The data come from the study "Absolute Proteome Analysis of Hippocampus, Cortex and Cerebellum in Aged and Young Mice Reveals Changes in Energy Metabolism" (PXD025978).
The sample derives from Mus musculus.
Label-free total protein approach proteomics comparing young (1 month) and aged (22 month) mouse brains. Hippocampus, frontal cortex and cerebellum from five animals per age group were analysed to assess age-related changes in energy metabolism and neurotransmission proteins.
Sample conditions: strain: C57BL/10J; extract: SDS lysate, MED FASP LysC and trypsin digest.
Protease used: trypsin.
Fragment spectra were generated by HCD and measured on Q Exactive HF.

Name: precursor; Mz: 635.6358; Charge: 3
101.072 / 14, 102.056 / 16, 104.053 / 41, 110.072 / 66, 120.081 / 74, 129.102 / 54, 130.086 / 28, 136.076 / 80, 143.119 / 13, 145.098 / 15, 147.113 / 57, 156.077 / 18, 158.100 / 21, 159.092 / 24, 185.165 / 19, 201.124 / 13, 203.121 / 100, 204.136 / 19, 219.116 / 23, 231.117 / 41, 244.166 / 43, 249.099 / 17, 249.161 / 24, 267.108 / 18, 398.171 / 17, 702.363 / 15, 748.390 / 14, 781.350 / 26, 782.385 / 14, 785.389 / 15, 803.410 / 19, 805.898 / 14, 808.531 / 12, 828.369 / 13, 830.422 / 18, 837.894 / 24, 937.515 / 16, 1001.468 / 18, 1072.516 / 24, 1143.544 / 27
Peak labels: 147.113 (y1 +K), 204.136 (y2 +G), 785.389 (y6), 1001.468 (y8 +SE), 1072.516 (y9 +A), 1143.544 (y10 +A), 781.350 (y14++), 837.894 (y15++ +I), 231.117 (b2 +MV), 129.102 (y1-H2O), 130.086 (y1-NH3), 805.898 (y15-CH4SO++), 203.121 (a2), 102.056 (Imm-E), 104.053 (Imm-M), 120.081 (Imm-F), 136.076 (Imm-Y)
Peptide call: MVIGM[+15.9949]DVAASEFYRDGK (confidence 99%)
Modified residues: oxidation on M5
Chemical formula: C82H129N21O27S2
Matched intensity: 59%
Bond coverage: 8 of 16
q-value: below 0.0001
Source protein: Gamma-enolase (Eno2, P17183)
Species: Mus musculus
Observed mass: 1903.886 Da
Order not shown by the fragments: M1-V2, G4-V7, S10-E11, F12-D15